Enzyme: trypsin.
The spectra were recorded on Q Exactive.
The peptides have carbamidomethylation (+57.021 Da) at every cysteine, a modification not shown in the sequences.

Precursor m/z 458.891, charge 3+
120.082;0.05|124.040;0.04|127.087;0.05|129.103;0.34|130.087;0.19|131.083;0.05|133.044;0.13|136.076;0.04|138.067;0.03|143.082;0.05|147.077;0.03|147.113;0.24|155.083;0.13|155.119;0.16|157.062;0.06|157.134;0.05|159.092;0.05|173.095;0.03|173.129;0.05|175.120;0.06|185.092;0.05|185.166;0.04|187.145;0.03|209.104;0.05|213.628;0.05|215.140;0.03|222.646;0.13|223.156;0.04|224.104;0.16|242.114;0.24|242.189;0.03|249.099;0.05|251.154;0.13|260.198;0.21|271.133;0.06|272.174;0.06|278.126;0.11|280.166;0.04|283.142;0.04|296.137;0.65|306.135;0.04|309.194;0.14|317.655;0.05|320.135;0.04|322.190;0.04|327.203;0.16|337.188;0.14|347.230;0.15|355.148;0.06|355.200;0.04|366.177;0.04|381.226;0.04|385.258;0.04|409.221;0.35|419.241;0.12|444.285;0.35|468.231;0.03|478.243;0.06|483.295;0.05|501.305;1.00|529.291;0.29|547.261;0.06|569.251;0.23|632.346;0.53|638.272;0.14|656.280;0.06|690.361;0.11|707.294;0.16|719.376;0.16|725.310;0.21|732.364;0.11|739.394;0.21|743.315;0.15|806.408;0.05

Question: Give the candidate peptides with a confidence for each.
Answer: SAHICSSMGPSIK (0.99)

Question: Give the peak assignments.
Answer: {"501.31": "y5", "296.14": "b3", "632.35": "y6", "409.22": "b4", "444.29": "y4", "129.10": "y1-H2O", "147.11": "y1", "242.11": "int. GPS", "569.25": "b5", "260.20": "y2", "725.31": "b7-H2O", "130.09": "y1-NH3", "719.38": "y7", "224.10": "int. GPS-H2O", "347.23": "y3", "743.32": "b7", "638.27": "b6-H2O", "133.04": "immonium C(cam)", "222.65": "y4 2+", "251.15": "y5 2+", "155.08": "int. GP", "278.13": "b3-H2O", "656.28": "b6", "185.09": "int. PS", "483.30": "y5-H2O", "209.10": "int. AH", "127.09": "int. GP-CO", "806.41": "y8", "131.08": "a2", "381.23": "a4", "355.20": "int. GPSI", "322.19": "int. AHI", "242.19": "y2-H2O"}